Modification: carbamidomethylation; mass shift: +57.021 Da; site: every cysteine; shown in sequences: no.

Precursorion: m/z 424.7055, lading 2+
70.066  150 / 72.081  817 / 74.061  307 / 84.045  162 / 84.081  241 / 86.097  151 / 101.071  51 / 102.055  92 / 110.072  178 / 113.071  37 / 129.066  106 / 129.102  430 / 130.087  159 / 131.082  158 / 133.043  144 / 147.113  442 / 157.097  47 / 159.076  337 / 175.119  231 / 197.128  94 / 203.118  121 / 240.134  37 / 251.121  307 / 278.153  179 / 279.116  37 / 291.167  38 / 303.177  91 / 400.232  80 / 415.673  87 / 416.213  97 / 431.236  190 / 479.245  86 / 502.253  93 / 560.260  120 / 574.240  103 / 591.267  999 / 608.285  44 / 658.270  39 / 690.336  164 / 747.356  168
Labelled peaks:
y1	175.119
y2	303.177
y3	431.236
y4	591.267
y5	690.336
y6	747.356
b2	159.076
y4-NH3	574.240
b3-H2O	240.134
a1	74.061
a2	131.082
internal GV-CO	129.102
internal GV	157.097
Imm-V	72.081
Imm-Q-NH3	84.045
Imm-Q	101.071
Imm-C(cam)	133.043
Putative peptide: TGVCQQR
Estimated probability: 99%
Modified residues: only the fixed ones
Precursor error: -0.7 ppm
Intensity explained: 60%
Bond coverage: 6 of 6
From protein: Small ribosomal subunit protein mS40 (MEDL_67571, A0A8S3VE35)
Protein positions: 159-165
Measured neutral mass: 847.396 Da

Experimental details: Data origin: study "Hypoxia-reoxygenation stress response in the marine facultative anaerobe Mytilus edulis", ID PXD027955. The origin of the sample is Mytilus edulis. Recorded for this sample: material: digestive gland mitochondria; extract: phosphoprotein enrichment; treatment: hypoxia-reoxygenation (10 min anoxia, 15 min reoxygenation). Protease for the digest: trypsin. Spectrometer: Q Exactive.